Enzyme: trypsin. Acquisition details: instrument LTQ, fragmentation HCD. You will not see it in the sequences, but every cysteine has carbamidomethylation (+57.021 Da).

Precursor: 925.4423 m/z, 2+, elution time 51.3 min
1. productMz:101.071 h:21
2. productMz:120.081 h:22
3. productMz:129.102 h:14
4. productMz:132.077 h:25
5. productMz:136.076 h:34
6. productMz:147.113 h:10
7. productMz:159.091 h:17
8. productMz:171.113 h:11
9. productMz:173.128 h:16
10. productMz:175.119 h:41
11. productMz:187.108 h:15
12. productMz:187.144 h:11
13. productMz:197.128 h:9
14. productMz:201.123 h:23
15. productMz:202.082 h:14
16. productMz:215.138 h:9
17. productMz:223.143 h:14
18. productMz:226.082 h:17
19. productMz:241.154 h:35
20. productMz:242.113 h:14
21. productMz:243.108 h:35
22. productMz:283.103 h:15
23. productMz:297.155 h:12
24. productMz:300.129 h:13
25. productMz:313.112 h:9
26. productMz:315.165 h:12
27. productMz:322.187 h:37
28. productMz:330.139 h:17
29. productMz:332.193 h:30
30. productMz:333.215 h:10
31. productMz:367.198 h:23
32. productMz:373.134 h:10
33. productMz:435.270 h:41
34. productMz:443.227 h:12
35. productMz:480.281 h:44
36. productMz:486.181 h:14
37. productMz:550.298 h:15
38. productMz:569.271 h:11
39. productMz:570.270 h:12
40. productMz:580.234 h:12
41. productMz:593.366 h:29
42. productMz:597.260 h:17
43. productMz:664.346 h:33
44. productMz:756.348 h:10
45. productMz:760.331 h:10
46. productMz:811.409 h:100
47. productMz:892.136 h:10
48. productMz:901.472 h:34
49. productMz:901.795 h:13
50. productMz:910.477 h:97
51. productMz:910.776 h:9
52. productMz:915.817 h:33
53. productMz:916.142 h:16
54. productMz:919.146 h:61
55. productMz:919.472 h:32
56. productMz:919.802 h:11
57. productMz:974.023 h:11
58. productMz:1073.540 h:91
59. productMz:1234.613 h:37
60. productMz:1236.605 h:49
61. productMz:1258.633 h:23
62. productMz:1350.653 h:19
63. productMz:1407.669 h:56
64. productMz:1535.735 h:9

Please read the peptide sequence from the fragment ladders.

Precursor record: m/z 925.4423 | charge 2+ | neutral mass 1848.870 Da.

Take water plus a proton (19.018) as the start and read the y series from the C-terminus:
y1 175.119: +156.101 = R
y2 322.187: +147.068 = F
y3 435.270: +113.083 = L/I
y4 550.298: +115.028 = D
y5 664.346: +114.048 = N
y6 811.409: +147.063 = F
y7 910.477: +99.068 = V
y8 1073.540: +163.063 = Y
y9 1236.605: +163.065 = Y
y10 1350.653: +114.048 = N
y11 1407.669: +57.016 = G
y12 1535.735: +128.066 = Q
From the last y ion up to MH+: 314.14 = a mass that would fit Q + W

The b ladder begins at 1.007 (a proton) and is read from the N-terminus:
b2 201.123: +200.116 = a mass that would fit L/I + S, or T + V
b3 315.165: +114.042 = N
b4 443.227: +128.062 = Q

Together the steps give <gap 200.116>NQGNYYVFNDLFR, with each open stretch written as its mass. L stands for leucine or isoleucine, which have the same mass.

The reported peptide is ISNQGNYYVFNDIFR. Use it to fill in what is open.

IS accounts for the 200.116 gap (calc. 200.116).
Total: 1848.879 Da calculated, 1848.870 Da from the precursor.

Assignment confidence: very strong
Fragment assignments:
mz,ion
811.409,y6
910.477,y7
1073.540,y8
1407.669,y11
1236.605,y9
435.270,y3
175.119,y1
322.187,y2
243.108,NQ internal
136.076,imm(Y)
664.346,y5
201.123,b2
120.081,imm(F)
101.071,imm(Q)
1350.653,y10
330.139,SNQ internal
597.260,b6-NH3
173.128,a2
550.298,y4
202.082,SN internal
300.129,NQG internal
443.227,b4
297.155,b3-H2O
315.165,b3
760.331,b7-NH3
1535.735,y12